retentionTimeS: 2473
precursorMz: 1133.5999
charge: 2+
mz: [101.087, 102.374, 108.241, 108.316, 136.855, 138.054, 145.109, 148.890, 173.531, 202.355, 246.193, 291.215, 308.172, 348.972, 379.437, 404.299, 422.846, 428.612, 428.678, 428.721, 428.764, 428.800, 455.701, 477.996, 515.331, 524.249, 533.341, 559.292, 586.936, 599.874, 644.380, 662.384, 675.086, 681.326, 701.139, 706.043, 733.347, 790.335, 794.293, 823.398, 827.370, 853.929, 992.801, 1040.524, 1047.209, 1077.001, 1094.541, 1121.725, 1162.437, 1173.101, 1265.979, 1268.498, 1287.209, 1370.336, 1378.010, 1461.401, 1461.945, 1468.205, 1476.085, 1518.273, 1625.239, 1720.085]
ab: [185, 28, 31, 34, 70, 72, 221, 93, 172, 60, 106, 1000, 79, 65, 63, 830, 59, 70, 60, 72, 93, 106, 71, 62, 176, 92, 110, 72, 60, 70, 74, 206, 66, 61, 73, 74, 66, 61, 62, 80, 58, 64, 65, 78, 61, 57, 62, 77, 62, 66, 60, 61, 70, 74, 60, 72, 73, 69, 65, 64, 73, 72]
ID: [iTRAQ4plex]-YSEK[iTRAQ4plex]EDK[iTRAQ4plex]YEEEIK[iTRAQ4plex]
Probability: 0.99
Molecular formula: C90[13C]12H160N20[15N]4O33; Error: -0.5 ppm; Bonds covered: 6 of 12; Taxon: Homo sapiens; Residues the ladder does not order: S2-E3, K4-E9
Ions assigned:
145.109	intact tag
291.215	y1
308.172	b1
404.299	y2
515.331	y3-H2O
524.249	b3
533.341	y3
644.380	y4-H2O
662.384	y4

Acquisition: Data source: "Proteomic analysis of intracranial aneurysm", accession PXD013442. Sample from Homo sapiens. Recorded for this sample: material: brain vessel tissue; groups in itraq mix: control and three intracranial aneurysm subgroups (pooled). For digestion, trypsin was used. Acquired on LTQ Orbitrap with HCD.